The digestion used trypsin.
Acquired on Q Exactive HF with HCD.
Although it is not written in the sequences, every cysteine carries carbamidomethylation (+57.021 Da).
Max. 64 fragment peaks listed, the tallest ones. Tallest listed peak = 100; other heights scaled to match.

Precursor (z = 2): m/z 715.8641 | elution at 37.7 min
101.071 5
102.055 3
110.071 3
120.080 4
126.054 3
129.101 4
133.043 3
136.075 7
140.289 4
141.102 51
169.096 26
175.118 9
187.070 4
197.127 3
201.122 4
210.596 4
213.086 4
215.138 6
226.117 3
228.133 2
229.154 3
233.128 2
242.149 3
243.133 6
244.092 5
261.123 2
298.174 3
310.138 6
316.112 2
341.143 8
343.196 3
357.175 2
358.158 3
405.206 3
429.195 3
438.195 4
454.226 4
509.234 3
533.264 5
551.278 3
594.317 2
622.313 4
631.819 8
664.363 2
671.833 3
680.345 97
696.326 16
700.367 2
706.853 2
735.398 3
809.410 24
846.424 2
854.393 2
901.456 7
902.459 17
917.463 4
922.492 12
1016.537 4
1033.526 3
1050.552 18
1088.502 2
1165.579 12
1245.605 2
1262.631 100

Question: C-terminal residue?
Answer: R, arginine.

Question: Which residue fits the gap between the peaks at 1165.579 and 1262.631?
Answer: Between the peaks lies a gap of 97.052, matching proline (P), for which the residue mass is 97.053.

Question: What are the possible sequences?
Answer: APPDQILYQTER, confident, 99%

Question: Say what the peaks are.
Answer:
mz,ion
101.071,immonium Q
102.055,immonium E
136.075,immonium Y
141.102,a2
169.096,b2
175.118,y1
213.086,internal-PD
242.149,internal-QI
244.092,internal-DQ
310.138,internal-PPD
341.143,internal-PDQ
357.175,internal-DQI
405.206,y3
438.195,internal-PPDQ
454.226,internal-PDQI
509.234,b5
533.264,y4
551.278,internal-PPDQI
594.317,a6
622.313,b6
631.819,y10(2+)
664.363,internal-PPDQIL
671.833,y11-17(2+)
680.345,y11(2+)
696.326,y5
706.853,prec-18(2+)
735.398,b7
809.410,y6
922.492,y7
1033.526,y8-17
1050.552,y8
1165.579,y9
1245.605,y10-17
1262.631,y10

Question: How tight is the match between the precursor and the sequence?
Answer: Against the calculated m/z of 715.8673, the error is -4.5 ppm.